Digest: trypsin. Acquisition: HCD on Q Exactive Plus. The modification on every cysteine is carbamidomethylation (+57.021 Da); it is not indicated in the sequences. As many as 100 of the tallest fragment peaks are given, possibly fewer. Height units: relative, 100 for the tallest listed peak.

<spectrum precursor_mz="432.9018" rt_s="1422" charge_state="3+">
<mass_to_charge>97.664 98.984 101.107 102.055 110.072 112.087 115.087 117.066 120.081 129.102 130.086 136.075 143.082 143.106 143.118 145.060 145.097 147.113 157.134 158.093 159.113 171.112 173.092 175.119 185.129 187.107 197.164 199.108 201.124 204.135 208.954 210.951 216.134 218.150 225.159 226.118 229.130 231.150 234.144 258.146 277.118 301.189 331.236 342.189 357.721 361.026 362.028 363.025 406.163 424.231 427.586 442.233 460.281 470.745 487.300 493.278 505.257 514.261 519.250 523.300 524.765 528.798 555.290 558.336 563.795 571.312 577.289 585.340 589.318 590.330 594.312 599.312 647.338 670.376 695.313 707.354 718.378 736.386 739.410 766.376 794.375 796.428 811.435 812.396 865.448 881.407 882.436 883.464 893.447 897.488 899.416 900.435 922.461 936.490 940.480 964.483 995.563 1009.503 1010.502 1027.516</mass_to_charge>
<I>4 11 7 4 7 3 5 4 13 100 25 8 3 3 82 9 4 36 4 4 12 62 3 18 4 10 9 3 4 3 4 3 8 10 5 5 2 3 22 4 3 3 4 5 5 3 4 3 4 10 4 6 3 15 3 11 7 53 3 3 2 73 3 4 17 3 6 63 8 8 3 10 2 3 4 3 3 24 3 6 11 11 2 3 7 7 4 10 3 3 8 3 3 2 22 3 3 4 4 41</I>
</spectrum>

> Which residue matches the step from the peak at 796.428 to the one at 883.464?
The spacing comes out at 87.036. That corresponds to serine (S), residue mass 87.032.

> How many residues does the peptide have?
13 residues.

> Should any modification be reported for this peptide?
Nope.

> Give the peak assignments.
147.113 → y1 +K
234.144 → y2 +S
739.410 → y6
796.428 → y7 +G
883.464 → y8 +S
442.233 → y8(2+)
940.480 → y9 +G
470.745 → y9(2+)
1027.516 → y10 +S
514.261 → y10(2+)
563.795 → y11(2+) +V
599.312 → y12(2+) +A
171.112 → b2 +VA
964.483 → b10
129.102 → y1-18
130.086 → y1-17
216.134 → y2-18
865.448 → y8-18
1009.503 → y10-18
505.257 → y10-18(2+)
143.118 → a2
936.490 → a10
117.066 → int SG-28
145.060 → int SG
159.113 → int VS-28
187.107 → int VS
258.146 → int AVS
101.107 → Imm-K
112.087 → Imm-R-17
136.075 → Imm-Y
1010.502 → y10-18+i

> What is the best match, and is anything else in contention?
VAVSGSGSRYVSK
Chance of being right: 0.99
Alternative assignments: none found

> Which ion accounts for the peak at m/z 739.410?
m/z 739.410 is y6: the last 6 residues (SRYVSK), charge 1+.

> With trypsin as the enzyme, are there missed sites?
missed=1; after R9.

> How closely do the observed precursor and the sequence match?
Since the calculated m/z is 432.9017, the error works out to +0.2 ppm.